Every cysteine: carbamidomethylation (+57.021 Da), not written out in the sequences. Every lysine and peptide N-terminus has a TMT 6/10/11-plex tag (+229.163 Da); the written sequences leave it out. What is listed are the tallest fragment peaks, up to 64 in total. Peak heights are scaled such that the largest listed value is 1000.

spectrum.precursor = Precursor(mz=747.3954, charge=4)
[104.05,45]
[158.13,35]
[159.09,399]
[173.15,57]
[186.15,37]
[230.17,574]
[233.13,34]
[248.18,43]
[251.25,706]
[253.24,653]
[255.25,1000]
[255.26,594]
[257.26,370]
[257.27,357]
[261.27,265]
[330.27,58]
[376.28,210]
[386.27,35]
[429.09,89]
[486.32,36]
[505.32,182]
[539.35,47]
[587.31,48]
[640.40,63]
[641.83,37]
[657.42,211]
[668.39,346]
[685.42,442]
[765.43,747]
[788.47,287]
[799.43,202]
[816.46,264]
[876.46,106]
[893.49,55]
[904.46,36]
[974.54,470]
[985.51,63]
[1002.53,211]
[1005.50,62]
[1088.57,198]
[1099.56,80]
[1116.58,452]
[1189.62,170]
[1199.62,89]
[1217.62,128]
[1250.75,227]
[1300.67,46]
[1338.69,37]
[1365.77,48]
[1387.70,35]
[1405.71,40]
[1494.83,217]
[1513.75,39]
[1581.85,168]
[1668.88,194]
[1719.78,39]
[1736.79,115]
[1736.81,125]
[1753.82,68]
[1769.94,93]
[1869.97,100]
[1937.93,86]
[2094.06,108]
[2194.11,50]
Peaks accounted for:
imm M: 104.05
imm W: 159.09
cleaved tag: 230.17
y1: 376.28
b1: 386.27
internal KQ: 486.32
y2: 505.32
b3-NH3: 539.35
a4: 657.42
y3: 668.39
b4: 685.42
y4: 765.43
a5: 788.47
b5-NH3: 799.43
b5: 816.46
y5-NH3: 876.46
y5: 893.49
a6: 974.54
b6-NH3: 985.51
b6: 1002.53
b7-NH3: 1099.56
b7: 1116.58
b8-H2O: 1199.62
b8: 1217.62
y6: 1250.75
b9-H2O: 1300.67
y7: 1365.77
b10-H2O: 1387.70
b10: 1405.71
y8: 1494.83
y9: 1581.85
y10: 1668.88
b13-NH3: 1719.78
b13: 1736.81
y11: 1769.94
b14: 2094.06
Leading candidate: RLGEMWNTTSSEDKQPYEK 0.99
Elemental formula: C122[13C]12H211N30[15N]3O41S | Mass error: +1.7 ppm | Intensity explained: 56% | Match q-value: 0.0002 | Source protein: High mobility group protein B1-like (A0A3Q2CZM1) | Location: 127-145 | Species: Cyprinodon variegatus

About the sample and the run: The sample was obtained from Cyprinodon variegatus. Sample conditions: run type: fraction series; material: liver; sex: male; TMT mix: 5 ethinyl estradiol 100 ng/L pools and 5 solvent control (DMSO) pools; time: 7 days exposure. The peptides come from proteins digested with trypsin. The instrument used was LTQ Orbitrap Elite.